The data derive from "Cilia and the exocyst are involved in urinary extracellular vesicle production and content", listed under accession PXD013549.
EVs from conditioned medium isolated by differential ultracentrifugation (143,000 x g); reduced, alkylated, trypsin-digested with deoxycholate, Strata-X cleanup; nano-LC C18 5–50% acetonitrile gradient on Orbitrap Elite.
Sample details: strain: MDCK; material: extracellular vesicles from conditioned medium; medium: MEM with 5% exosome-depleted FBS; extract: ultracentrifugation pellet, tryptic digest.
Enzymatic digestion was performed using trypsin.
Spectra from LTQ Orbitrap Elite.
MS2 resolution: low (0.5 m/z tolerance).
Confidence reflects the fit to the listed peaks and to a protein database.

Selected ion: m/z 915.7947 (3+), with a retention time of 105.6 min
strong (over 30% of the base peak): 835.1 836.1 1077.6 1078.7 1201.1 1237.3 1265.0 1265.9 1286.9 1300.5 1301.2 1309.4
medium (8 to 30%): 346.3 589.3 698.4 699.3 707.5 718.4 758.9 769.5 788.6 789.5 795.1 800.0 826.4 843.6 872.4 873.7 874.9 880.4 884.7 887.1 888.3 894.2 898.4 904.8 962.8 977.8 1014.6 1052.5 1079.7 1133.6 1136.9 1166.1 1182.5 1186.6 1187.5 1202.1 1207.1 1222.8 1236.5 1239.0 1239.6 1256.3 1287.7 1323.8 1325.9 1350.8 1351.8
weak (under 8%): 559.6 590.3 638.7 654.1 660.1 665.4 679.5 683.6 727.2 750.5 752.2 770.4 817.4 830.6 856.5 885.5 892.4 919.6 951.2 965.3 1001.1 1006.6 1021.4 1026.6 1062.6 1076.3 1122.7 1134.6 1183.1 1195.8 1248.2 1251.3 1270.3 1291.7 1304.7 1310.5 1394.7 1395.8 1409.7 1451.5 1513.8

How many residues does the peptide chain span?
25 amino acid residues.

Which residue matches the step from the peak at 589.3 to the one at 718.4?
The separation is 129.1, consistent with glutamate (E) at residue mass 129.0.

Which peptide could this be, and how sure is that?
LRLPQVSPADSGEYVC(+57.02)RVENEAGAK, probability 99%

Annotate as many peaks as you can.
835.1 y15++, 1077.6 b10, 1300.5 b24++, 1078.7 b10 13C, 1201.1 b21++, 1265.0 b23++, 1236.5 b22++, 1014.6 b18++, 1239.0 y23++, 843.6 b23+++, 698.4 y12++, 1350.8 b13, 887.1 b16++, 589.3 y6, 788.6 y22+++, 962.8 b9, 707.5 b6, 718.4 y7, 1182.5 y22++, 1351.8 b13 13C, 346.3 y4, 1133.6 y10 or y21++, 1513.8 b14, 1395.8 y12, 817.4 y8, 892.4 y16++

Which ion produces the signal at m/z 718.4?
Ion y7 is the peak at m/z 718.4: the last 7 residues (ENEAGAK), charge 1+.

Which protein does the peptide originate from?
Basement membrane-specific heparan sulfate proteoglycan core protein (HSPG2, A0A8C0RAX9), residues 2041 to 2065 (other genes whose proteins hold it: 1).

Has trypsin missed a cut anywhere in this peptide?
2 missed, following R2 and R17.